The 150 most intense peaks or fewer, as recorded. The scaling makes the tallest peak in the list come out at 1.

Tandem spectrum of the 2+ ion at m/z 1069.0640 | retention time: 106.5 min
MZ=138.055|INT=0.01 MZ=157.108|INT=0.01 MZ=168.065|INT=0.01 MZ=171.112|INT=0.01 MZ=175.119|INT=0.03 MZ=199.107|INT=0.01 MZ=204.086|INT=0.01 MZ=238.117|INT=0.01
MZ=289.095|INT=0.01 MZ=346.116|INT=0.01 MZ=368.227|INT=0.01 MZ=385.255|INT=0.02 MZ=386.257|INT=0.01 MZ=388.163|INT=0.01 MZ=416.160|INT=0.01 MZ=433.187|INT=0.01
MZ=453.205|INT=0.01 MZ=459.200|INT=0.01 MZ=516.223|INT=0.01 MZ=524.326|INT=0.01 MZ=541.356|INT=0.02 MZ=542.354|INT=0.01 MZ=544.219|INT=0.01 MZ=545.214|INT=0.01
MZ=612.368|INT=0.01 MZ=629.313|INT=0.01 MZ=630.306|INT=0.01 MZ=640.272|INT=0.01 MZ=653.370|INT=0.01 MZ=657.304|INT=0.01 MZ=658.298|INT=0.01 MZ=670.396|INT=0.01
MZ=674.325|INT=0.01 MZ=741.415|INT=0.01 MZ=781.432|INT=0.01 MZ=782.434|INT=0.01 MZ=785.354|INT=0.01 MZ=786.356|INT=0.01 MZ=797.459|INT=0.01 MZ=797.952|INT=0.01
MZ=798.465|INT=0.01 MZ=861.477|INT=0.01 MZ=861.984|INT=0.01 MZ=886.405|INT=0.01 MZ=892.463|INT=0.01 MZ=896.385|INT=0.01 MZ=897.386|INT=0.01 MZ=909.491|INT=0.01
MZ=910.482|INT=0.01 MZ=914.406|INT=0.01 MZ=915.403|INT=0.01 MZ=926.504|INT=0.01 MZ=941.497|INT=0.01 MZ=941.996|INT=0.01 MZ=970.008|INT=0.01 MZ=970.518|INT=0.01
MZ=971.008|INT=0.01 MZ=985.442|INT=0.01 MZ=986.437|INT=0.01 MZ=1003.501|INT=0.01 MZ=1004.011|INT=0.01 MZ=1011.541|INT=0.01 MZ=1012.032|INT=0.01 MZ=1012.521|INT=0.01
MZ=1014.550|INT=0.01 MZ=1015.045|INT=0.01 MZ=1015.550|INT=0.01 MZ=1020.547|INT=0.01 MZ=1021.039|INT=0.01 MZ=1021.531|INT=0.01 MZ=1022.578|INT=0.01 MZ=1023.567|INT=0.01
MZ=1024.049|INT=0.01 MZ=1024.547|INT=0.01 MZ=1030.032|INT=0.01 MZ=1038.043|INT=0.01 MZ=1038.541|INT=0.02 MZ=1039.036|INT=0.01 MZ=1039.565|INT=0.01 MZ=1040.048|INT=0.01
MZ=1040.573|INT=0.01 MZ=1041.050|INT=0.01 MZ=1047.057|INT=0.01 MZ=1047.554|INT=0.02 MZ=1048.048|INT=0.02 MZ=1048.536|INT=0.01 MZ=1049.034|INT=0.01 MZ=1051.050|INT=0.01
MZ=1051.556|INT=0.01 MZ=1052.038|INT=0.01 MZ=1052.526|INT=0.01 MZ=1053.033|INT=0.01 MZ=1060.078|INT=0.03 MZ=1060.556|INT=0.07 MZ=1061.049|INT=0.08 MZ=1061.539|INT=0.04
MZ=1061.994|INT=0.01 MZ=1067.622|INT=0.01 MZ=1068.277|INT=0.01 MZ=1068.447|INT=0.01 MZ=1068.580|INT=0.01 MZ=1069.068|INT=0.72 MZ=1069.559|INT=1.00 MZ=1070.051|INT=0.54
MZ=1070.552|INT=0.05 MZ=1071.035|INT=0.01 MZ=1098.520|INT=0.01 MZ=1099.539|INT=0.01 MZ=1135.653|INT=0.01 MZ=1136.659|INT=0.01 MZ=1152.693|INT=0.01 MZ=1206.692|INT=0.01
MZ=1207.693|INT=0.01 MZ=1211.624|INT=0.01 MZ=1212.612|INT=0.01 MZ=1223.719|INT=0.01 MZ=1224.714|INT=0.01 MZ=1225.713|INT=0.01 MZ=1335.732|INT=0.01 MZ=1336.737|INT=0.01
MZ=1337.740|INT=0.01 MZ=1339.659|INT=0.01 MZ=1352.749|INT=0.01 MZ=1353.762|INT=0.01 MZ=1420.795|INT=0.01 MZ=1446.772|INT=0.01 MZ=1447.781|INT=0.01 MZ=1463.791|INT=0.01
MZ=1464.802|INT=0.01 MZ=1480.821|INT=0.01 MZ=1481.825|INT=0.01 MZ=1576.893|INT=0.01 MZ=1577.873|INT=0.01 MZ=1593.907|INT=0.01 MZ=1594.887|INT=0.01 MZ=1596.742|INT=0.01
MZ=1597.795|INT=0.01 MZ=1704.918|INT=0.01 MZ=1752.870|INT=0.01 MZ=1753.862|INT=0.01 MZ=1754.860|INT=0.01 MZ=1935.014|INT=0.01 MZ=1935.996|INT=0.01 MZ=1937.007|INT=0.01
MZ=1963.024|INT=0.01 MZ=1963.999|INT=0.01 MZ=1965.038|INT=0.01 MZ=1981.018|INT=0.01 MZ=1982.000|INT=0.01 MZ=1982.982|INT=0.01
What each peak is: 175.119 y1; 385.255 y3; 541.356 y4; 670.396 y5; 926.504 y7; 1152.693 y9; 1223.719 y10; 612.368 y10^2; 1352.749 y11; 1480.821 y12; 1593.907 y13; 797.459 y13^2; 861.477 y14^2; 941.497 y15^2; 970.008 y16^2; 1020.547 y17^2; 199.107 b2; 416.160 b4; 544.219 b5; 657.304 b6; 785.354 b7; 914.406 b8; 985.442 b9; 1098.520 b10; 1211.624 b11; 1339.659 b12; 1596.742 b14; 1752.870 b15; 1963.024 b17; 157.108 y1-H2O; 368.227 y3-NH3; 524.326 y4-NH3; 653.370 y5-NH3; 781.432 y6-NH3; 909.491 y7-NH3; 1022.578 y8-NH3; 1135.653 y9-NH3; 1206.692 y10-NH3; 1335.732 y11-NH3; 1463.791 y12-NH3; 1576.893 y13-NH3; 1704.918 y14-NH3; 1011.541 y17-H2O^2; 238.117 b3-H2O; 640.272 b6-NH3; 896.385 b8-H2O; 897.386 b8-NH3; 171.112 a2; 388.163 a4; 516.223 a5; 886.405 a8; 1935.014 a17; 1060.078 parent-H2O^2; 1060.556 parent-NH3^2; 1069.068 parent^2; 289.095 int(C[Carbamidomethyl]Q); 346.116 int(GC[Carbamidomethyl]Q); 459.200 int(GC[Carbamidomethyl]QL); 386.257 y3+i; 782.434 y6-NH3+i; 786.356 b7+i; 861.984 y14^2+i; 915.403 b8+i; 941.996 y15^2+i; 986.437 b9+i; 1061.049 parent-NH3^2+i; 1136.659 y9-NH3+i; 1207.693 y10-NH3+i; 1224.714 y10+i; 1225.713 y10+2i; 1336.737 y11-NH3+i; 1337.740 y11-NH3+2i; 1353.762 y11+i; 1464.802 y12-NH3+i; 1481.825 y12+i; 1753.862 b15+i; 1754.860 b15+2i
Best match: PTGC[Carbamidomethyl]QLQEALLQQERPIR (confident)
Molecular formula: C90H153N29O29S
Calculated monoisotopic mass: 2136.1110 Da
Mass error: +1.2 ppm
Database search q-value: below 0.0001
Neutral mass: 2136.113 Da
Stretches of unproven order: P16-I17

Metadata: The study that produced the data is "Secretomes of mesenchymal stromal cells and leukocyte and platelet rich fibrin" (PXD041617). Species sampled: Homo sapiens. Conditions of this sample: material: L-PRF conditioned medium; extract: conditioned medium, 3 kDa ultrafiltration. Proteolysis was carried out with trypsin. The mass spectrometer used was LTQ Orbitrap Elite, with HCD as the fragmentation method.